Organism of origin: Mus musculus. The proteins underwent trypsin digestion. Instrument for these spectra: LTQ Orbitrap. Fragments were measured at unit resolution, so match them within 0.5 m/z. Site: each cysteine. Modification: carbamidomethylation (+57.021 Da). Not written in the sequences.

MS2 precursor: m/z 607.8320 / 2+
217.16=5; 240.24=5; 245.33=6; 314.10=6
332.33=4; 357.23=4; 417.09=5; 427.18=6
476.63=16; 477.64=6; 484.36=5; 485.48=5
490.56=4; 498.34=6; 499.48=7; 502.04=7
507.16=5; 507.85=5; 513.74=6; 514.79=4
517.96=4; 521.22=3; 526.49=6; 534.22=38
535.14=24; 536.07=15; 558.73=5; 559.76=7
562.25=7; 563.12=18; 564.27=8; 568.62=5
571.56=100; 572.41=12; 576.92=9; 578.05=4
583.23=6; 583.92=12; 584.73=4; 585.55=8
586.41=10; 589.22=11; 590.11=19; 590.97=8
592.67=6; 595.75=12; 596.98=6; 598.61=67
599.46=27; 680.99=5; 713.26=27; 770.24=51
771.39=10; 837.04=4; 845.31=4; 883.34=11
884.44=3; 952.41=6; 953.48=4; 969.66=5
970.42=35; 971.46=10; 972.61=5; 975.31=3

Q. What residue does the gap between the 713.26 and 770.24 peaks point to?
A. gap=56.98; residue=glycine (G); residue mass=57.02

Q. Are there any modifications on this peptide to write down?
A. Yes, this peptide has a heavy SILAC label on K11.

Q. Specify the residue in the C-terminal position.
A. K, that is, lysine.

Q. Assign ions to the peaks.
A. 713.26 is y6, 770.24 is y7 +G, 883.34 is y8 +L, 970.42 is y9 +S, 534.22 is y10^2+ +P, 975.31 is b9, 952.41 is y9-18, 476.63 is y9-18^2+, 314.10 is b3-18, 427.18 is b4-18, 417.09 is a4, 598.61 is p-18^2+, 771.39 is y7 iso1, 884.44 is y8 iso1, 971.46 is y9 iso1

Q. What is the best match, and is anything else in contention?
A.
1. FPSLGPYNVSK[Label:13C(6)]	0.99

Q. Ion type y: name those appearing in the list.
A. y6, y7, y8, y9 and y10.

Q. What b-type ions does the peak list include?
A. b9.

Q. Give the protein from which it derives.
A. Dehydrogenase/reductase SDR family member 4 (Dhrs4, Q99LB2), residues 177 to 187.

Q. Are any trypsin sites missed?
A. Missed cleavages: none.